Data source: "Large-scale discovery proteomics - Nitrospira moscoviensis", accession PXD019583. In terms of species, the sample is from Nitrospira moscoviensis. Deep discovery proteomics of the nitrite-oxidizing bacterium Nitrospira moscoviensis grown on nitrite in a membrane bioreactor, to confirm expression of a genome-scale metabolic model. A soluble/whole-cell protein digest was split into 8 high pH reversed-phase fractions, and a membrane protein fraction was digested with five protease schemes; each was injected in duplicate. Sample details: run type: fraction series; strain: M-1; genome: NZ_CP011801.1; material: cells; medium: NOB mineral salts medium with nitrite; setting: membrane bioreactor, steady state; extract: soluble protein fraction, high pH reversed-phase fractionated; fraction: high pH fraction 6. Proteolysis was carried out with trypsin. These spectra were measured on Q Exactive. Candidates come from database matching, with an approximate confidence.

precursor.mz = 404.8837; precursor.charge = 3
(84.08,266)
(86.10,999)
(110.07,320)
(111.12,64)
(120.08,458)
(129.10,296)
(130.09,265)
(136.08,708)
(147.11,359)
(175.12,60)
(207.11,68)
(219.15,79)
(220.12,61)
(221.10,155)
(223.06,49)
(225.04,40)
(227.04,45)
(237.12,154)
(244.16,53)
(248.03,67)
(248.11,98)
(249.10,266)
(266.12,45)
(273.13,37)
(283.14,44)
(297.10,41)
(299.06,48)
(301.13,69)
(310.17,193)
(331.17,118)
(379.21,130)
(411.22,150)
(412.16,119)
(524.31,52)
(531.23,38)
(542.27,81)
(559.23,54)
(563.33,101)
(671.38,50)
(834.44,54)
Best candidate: LQHYFLTYK
Probability correct: 99%
Modifications: none
Formula: C60H85N13O14
Calculated mass: 1211.6339 Da
Precursor error: -3.8 ppm
Cleavages seen: 6 of 8
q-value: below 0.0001
Taxon: Nitrospira moscoviensis
Precursor neutral mass: 1211.629 Da
Identified fragments:
(84.08,266) <imm K-NH3>
(86.10,999) <imm L/I>
(110.07,320) <imm H>
(111.12,64) <unassigned>
(120.08,458) <imm F>
(129.10,296) <y(1)-H2O>
(130.09,265) <y(1)-NH3>
(136.08,708) <imm Y>
(147.11,359) <y(1)>
(175.12,60) <unassigned>
(207.11,68) <unassigned>
(219.15,79) <unassigned>
(220.12,61) <unassigned>
(221.10,155) <unassigned>
(223.06,49) <unassigned>
(225.04,40) <unassigned>
(227.04,45) <unassigned>
(237.12,154) <unassigned>
(244.16,53) <unassigned>
(248.03,67) <unassigned>
(248.11,98) <unassigned>
(249.10,266) <unassigned>
(266.12,45) <QH internal>
(273.13,37) <HY-CO internal>
(283.14,44) <unassigned>
(297.10,41) <unassigned>
(299.06,48) <unassigned>
(301.13,69) <HY internal>
(310.17,193) <y(2)>
(331.17,118) <unassigned>
(379.21,130) <b(3)>
(411.22,150) <y(3)>
(412.16,119) <unassigned>
(524.31,52) <y(4)>
(531.23,38) <unassigned>
(542.27,81) <b(4)>
(559.23,54) <unassigned>
(563.33,101) <unassigned>
(671.38,50) <y(5)>
(834.44,54) <y(6)>